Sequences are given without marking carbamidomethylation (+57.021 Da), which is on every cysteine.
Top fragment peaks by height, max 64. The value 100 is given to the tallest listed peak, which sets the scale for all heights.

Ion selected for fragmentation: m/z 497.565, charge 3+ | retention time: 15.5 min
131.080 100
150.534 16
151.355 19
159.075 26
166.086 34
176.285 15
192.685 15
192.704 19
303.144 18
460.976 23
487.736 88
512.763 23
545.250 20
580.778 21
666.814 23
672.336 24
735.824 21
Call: SADKDDREISAHF (prob. 0.90)
Mods: none
Bonds covered: 5 of 12
Source protein: ADAMTS-like protein 2 (Adamtsl2, Q7TSK7)
Organism: Mus musculus
Precursor neutral mass: 1489.673 Da
Order taken from the database: S1-A2, D3-K4, D6-A11
Assignments: 166.086: y1+, 303.144: y2+, 487.736: y8++, 545.250: y9++, 666.814: y11++, 159.075: b2+, 131.080: a2+

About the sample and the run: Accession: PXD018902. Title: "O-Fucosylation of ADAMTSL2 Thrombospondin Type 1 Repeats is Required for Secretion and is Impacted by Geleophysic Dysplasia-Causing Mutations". Sample origin: Mus musculus. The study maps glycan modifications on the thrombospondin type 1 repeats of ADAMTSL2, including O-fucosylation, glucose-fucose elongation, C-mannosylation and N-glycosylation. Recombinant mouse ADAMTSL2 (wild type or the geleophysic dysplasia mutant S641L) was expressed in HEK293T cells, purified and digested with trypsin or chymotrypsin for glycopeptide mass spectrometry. Experimental condition: strain: HEK293T (expression host); material: purified recombinant ADAMTSL2-Myc-6xHis protein. The proteins had been digested by chymotrypsin. MS/MS on Q Exactive, fragmentation by HCD.